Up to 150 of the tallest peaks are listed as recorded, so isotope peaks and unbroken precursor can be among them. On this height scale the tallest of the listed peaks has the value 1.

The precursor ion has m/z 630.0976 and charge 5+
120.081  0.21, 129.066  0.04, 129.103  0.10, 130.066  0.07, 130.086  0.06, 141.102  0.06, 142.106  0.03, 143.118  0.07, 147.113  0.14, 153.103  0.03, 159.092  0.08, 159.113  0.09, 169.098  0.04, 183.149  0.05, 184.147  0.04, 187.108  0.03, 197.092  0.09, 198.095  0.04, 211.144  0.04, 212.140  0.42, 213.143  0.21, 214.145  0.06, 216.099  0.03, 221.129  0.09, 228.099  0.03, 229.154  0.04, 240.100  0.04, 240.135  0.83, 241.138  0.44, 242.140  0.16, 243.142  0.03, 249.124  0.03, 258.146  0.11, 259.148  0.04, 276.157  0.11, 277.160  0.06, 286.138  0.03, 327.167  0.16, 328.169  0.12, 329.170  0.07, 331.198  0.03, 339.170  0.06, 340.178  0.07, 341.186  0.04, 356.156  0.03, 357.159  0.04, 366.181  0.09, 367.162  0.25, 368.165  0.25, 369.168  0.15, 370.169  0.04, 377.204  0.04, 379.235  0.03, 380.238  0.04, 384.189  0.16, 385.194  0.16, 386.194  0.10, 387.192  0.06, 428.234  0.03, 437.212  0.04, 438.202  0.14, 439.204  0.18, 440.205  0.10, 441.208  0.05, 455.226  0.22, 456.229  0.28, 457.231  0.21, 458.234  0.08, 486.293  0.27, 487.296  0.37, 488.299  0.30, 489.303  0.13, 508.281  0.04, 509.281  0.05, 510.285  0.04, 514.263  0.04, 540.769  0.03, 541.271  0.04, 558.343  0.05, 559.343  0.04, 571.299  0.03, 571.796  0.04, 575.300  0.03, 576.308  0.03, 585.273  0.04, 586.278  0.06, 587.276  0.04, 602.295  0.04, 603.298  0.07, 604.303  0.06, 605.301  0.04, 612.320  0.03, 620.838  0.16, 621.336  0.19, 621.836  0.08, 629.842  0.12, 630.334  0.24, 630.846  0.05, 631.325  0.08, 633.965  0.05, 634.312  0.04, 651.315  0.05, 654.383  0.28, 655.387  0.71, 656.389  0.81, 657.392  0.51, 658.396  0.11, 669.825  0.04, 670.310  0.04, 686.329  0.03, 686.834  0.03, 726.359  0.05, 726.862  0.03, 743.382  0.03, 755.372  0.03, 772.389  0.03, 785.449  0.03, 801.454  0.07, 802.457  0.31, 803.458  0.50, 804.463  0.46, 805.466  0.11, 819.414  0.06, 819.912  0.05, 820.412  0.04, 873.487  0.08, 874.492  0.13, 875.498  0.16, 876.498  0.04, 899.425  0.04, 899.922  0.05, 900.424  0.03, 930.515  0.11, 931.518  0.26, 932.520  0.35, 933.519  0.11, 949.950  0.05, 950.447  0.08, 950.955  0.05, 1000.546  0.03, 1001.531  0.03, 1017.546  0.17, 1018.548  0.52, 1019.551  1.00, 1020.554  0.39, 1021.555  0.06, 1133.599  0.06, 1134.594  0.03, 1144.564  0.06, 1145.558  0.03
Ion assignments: 120.08: imm(F), 129.10: a1, 130.07: y2-NH3++, 130.09: y1-NH3, 147.11: y1, 159.09: imm(W), 249.12: y4-NH3++, 258.15: a2, 259.15: a2 13C, 276.16: y2, 286.14: b2, 339.17: y8+++, 377.20: y3, 387.19: b3, 514.26: y4, 651.32: y5, 669.83: y11++, 726.36: y12++, 726.86: y12++ 13C, 819.41: y14++, 819.91: y14++ 13C, 820.41: y14++ 13C2, 899.43: y15++, 899.92: y15++ 13C, 900.42: y15++ 13C2, 949.95: y16++, 950.45: y16++ 13C, 950.96: y16++ 13C2
Call: K[+27.9949]ETWQQGNTFTC[+57.0215]SVLHEGLHNHHTEK - 0.40 / none of these - 0.60

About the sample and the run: Species sampled: Homo sapiens. Recorded for this sample: strain: A375; material: cell lysate; genotype: overexpression of Flag-GPX4; extract: anti-Flag immunoprecipitation. Digest: trypsin. Acquired on LTQ Orbitrap with HCD.